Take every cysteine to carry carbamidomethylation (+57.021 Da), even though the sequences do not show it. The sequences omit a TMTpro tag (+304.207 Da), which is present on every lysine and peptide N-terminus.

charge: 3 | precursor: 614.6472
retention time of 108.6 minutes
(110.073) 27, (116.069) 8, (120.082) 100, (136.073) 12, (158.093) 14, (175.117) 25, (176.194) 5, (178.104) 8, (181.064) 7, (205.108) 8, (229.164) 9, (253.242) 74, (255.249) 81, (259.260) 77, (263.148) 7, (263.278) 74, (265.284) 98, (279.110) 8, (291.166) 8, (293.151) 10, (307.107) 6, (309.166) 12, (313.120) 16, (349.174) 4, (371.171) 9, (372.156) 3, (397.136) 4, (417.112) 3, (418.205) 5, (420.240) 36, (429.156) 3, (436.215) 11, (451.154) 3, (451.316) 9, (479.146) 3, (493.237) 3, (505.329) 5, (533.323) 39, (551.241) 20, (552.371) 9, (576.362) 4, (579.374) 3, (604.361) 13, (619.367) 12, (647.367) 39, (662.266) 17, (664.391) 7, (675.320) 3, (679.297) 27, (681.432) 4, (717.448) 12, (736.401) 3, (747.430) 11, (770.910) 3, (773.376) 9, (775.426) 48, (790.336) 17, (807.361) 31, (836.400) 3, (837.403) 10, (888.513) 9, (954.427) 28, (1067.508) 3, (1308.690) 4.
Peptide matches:
1. DLNQLFQQDSSSR	very high, 99%
Theoretical neutral mass: 1840.9240 Da
Mass error: -2.3 ppm
Share of listed intensity explained: 42%
Bond coverage: 10 of 12
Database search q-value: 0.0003
Protein match: ELKS/RAB6-interacting/CAST family member 1 (Erc1, A0A8C2LJ59)
Position in protein: 241-253
Order taken from the database: none
Fragment matches:
ion	m/z
Imm-F	120.082
y1-17	158.093
y1	175.117
y4-18	418.205
b1	420.240
y4	436.215
a2	505.329
b2	533.323
y5	551.241
a3	619.367
b3	647.367
y6-17	662.266
y6	679.297
a4	747.430
b4	775.426
y7-17	790.336
y7	807.361
b5	888.513
y8	954.427
y9	1067.508

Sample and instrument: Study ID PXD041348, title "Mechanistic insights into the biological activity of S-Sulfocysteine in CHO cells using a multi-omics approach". Sample organism: Cricetulus griseus. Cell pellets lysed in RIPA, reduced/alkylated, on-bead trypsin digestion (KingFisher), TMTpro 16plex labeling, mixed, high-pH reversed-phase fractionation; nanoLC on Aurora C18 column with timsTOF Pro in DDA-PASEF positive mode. Recorded for this sample: run type: fraction series; strain: CHO-K1 GS; material: cells; extract: tryptic peptides, high pH reversed-phase fraction; fraction: fraction 3. Protease for the digest: trypsin. Measured on timsTOF Pro.